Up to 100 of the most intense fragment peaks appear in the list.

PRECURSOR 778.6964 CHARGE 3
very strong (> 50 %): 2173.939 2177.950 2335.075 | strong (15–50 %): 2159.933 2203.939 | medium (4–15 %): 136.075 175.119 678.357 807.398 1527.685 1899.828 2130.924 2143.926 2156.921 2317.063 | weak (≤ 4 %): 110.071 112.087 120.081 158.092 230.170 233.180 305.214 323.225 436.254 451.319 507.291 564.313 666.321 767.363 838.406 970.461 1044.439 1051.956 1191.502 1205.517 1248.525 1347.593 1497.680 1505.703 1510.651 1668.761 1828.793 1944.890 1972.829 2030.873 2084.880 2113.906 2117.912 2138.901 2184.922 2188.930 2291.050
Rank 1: unknown
Precursor neutral mass: 2333.067 Da

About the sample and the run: Sample origin: Rattus norvegicus. The protease here was trypsin. Data were collected on Q Exactive HF.